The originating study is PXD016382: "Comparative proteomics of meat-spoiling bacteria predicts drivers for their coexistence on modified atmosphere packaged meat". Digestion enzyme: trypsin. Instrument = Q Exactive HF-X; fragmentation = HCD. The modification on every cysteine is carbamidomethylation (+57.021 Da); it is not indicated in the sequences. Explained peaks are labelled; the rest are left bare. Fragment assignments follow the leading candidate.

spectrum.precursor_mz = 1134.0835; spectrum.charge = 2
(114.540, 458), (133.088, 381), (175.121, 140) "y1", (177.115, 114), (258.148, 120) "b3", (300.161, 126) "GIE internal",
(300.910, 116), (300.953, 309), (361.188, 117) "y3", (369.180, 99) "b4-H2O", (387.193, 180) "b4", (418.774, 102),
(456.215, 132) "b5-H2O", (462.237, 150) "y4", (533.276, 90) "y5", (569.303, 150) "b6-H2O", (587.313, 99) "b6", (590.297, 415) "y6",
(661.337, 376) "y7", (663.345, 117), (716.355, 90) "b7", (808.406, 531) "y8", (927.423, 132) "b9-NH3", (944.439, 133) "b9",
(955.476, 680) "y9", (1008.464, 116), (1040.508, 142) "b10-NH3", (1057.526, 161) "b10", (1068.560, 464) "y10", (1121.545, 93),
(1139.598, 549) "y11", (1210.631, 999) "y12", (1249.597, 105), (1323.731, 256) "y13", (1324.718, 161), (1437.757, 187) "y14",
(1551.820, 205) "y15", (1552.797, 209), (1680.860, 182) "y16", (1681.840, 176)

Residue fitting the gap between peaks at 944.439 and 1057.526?
The residue mass of leucine or isoleucine (L/I) is 113.084, which matches the gap of 113.087.

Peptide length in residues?
The peptide is 22 residues long.

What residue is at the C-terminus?
R (arginine).

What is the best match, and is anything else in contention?
- SGIESLENNIAALFFAGATGER, very high, 99%

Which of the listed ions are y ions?
y1, y3, y4, y5, y6, y7, y8, y9, y10, y11, y12, y13, y14, y15 and y16.